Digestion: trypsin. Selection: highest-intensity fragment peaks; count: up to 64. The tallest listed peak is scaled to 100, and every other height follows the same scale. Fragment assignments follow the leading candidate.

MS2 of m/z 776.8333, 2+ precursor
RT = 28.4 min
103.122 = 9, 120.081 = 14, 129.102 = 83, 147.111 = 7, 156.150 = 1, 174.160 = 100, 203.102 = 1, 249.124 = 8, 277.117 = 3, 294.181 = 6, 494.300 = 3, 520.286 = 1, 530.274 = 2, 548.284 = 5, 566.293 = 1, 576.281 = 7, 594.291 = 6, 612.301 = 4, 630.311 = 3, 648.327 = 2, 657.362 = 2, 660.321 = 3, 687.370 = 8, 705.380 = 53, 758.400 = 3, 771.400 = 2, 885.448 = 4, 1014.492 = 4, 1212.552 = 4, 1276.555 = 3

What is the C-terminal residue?
Lysine, written K.

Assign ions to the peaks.
  147.111 y(1)+
  294.181 y(2)+
  494.300 y(4)+
  657.362 y(5)+
  771.400 y(6)+
  885.448 y(7)+
  1014.492 y(8)+
  1276.555 y(10)+
  277.117 b(2)+
  129.102 y(1)-H2O+
  1212.552 y(10)-CH4SO+
  249.124 a(2)+
  120.081 imm(F)

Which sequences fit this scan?
FEDM[+15.9949]ENNYTVFK
Certainty: almost certain, 99%
Other candidates: none in contention

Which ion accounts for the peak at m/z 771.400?
The ion y(6)+ accounts for m/z 771.400: the last 6 residues (NYTVFK), charge 1+.

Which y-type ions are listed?
y1, y2, y4, y5, y6, y7, y8 and y10.

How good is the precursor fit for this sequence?
theoretical_mz=776.8349; error=-2.0 ppm.

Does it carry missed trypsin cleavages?
The peptide contains none.